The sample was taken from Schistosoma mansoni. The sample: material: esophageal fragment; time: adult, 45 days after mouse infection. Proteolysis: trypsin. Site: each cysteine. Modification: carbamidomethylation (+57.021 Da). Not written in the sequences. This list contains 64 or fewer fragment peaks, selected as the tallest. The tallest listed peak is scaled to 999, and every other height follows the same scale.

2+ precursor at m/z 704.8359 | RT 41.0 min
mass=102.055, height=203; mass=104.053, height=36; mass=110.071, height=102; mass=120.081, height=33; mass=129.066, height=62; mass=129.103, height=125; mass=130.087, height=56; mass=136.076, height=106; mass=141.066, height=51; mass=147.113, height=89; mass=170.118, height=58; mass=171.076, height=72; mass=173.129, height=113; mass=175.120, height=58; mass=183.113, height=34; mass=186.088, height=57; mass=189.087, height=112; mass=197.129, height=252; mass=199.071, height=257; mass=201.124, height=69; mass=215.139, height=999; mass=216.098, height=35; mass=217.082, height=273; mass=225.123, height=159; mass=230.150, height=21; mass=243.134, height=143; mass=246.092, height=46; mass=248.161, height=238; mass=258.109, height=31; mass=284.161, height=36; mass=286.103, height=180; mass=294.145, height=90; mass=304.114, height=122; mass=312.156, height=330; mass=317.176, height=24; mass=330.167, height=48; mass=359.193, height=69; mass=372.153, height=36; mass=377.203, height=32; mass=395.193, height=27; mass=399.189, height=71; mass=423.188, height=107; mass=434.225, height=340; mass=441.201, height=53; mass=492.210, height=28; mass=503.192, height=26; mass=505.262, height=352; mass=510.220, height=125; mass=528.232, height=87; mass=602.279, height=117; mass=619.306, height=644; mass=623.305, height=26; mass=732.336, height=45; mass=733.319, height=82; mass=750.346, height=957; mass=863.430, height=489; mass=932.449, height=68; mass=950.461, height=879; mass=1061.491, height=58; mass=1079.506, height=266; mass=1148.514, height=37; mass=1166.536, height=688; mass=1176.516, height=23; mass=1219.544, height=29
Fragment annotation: 215.14 (a2); 750.35 (y7); 950.46 (y9); 1166.54 (y11); 619.31 (y6); 863.43 (y8); 505.26 (y5); 434.23 (y4); 312.16 (b3-18); 217.08 (int. SE); 1079.51 (y10); 199.07 (int. SE-18); 248.16 (y2); 102.06 (a1); 286.10 (int. SES-18); 225.12 (b2-18); 243.13 (b2); 129.10 (y1-18); 304.11 (int. SES); 602.28 (y6-17); 173.13 (int. LS-28); 189.09 (int. SE-28); 147.11 (y1); 528.23 (b5-18); 733.32 (y7-17); 201.12 (int. LS); 359.19 (y3-18); 932.45 (y9-18); 129.07 (int. AG); 1061.49 (y10-18); 186.09 (int. NA); 130.09 (y1-17); 441.20 (b4-18); 330.17 (b3); 246.09 (int. MN); 732.34 (y7-18); 372.15 (int. NAGE); 104.05 (imm M); 183.11 (int. LS-18); 377.20 (y3); 258.11 (int. AGE); 230.15 (y2-18)
Best match: ELSESLMNAGETK (confidence 99%)
Modified residues: none
Theoretical neutral mass: 1407.6552 Da
Precursor error: +1.5 ppm
Explained intensity: 86%
Bond coverage: 11 of 12
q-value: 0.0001
Measured neutral mass: 1407.657 Da